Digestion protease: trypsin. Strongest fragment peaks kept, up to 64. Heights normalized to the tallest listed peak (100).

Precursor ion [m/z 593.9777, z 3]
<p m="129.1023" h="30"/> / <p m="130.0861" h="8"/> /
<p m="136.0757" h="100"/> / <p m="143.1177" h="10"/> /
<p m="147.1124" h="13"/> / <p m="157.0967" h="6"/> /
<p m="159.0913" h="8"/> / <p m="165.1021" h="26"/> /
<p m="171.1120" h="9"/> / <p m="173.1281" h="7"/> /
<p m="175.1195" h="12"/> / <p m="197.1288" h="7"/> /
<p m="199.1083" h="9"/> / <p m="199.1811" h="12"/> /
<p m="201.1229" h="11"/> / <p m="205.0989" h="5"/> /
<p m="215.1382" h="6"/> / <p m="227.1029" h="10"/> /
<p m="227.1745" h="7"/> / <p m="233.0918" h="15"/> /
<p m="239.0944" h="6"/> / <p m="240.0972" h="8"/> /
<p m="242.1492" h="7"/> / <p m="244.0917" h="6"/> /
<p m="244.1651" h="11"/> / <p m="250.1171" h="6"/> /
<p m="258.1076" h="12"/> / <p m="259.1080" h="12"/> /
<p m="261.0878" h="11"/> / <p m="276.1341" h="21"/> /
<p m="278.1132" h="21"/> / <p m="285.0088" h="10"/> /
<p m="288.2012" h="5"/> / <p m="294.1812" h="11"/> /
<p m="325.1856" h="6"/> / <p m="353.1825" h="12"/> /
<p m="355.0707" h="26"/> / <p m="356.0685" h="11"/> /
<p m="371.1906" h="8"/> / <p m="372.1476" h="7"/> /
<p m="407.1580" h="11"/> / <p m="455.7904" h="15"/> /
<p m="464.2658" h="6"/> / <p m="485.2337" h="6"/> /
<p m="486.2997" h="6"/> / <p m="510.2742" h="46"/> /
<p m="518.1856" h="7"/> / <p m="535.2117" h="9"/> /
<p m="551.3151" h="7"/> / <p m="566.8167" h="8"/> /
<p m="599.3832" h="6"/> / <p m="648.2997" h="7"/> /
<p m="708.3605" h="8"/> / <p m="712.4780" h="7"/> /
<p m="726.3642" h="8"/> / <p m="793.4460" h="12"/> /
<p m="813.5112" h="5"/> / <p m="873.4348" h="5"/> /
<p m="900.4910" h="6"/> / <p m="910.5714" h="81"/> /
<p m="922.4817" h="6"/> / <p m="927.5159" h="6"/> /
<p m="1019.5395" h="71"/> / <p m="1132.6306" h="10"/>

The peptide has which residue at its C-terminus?
That is lysine (K).

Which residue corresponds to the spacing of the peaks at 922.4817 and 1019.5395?
That is a gap of 97.0578, so it matches proline (P) (residue mass 97.0528).

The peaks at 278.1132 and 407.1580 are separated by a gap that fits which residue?
The distance between the peaks is 129.0448, which fits the residue mass of glutamate (E), 129.0426.

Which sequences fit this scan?
YNEQIIPELEKEFK - very strong, 99%

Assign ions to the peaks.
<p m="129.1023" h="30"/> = y1-H2O / <p m="130.0861" h="8"/> = y1-NH3 /
<p m="136.0757" h="100"/> = imm(Y) / <p m="143.1177" h="10"/> = ? /
<p m="147.1124" h="13"/> = y1 / <p m="157.0967" h="6"/> = ? /
<p m="159.0913" h="8"/> = ? / <p m="165.1021" h="26"/> = ? /
<p m="171.1120" h="9"/> = ? / <p m="173.1281" h="7"/> = ? /
<p m="175.1195" h="12"/> = ? / <p m="197.1288" h="7"/> = ? /
<p m="199.1083" h="9"/> = int(PE-CO) / <p m="199.1811" h="12"/> = int(II-CO) /
<p m="201.1229" h="11"/> = ? / <p m="205.0989" h="5"/> = ? /
<p m="215.1382" h="6"/> = ? / <p m="227.1029" h="10"/> = int(PE) /
<p m="227.1745" h="7"/> = int(II) / <p m="233.0918" h="15"/> = ? /
<p m="239.0944" h="6"/> = ? / <p m="240.0972" h="8"/> = int(EQ-H2O) /
<p m="242.1492" h="7"/> = int(QI) / <p m="244.0917" h="6"/> = int(NE) /
<p m="244.1651" h="11"/> = ? / <p m="250.1171" h="6"/> = a2 /
<p m="258.1076" h="12"/> = int(EQ) / <p m="259.1080" h="12"/> = ? /
<p m="261.0878" h="11"/> = b2-NH3 / <p m="276.1341" h="21"/> = ? /
<p m="278.1132" h="21"/> = b2 / <p m="285.0088" h="10"/> = ? /
<p m="288.2012" h="5"/> = ? / <p m="294.1812" h="11"/> = y2 /
<p m="325.1856" h="6"/> = ? / <p m="353.1825" h="12"/> = int(EQI-H2O) /
<p m="355.0707" h="26"/> = ? / <p m="356.0685" h="11"/> = ? /
<p m="371.1906" h="8"/> = int(EQI) / <p m="372.1476" h="7"/> = ? /
<p m="407.1580" h="11"/> = b3 / <p m="455.7904" h="15"/> = ? /
<p m="464.2658" h="6"/> = ? / <p m="485.2337" h="6"/> = int(NEQI) /
<p m="486.2997" h="6"/> = ? / <p m="510.2742" h="46"/> = y8(2+) /
<p m="518.1856" h="7"/> = b4-NH3 / <p m="535.2117" h="9"/> = b4 /
<p m="551.3151" h="7"/> = y4 / <p m="566.8167" h="8"/> = y9(2+) /
<p m="599.3832" h="6"/> = ? / <p m="648.2997" h="7"/> = b5 /
<p m="708.3605" h="8"/> = ? / <p m="712.4780" h="7"/> = ? /
<p m="726.3642" h="8"/> = int(PELEKE) / <p m="793.4460" h="12"/> = y6 /
<p m="813.5112" h="5"/> = ? / <p m="873.4348" h="5"/> = ? /
<p m="900.4910" h="6"/> = ? / <p m="910.5714" h="81"/> = ? /
<p m="922.4817" h="6"/> = y7 / <p m="927.5159" h="6"/> = ? /
<p m="1019.5395" h="71"/> = y8 / <p m="1132.6306" h="10"/> = y9

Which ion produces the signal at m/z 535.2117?
m/z 535.2117 corresponds to b4, i.e. the first 4 residues (YNEQ), charge 1+.

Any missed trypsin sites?
Missed after K11; count 1.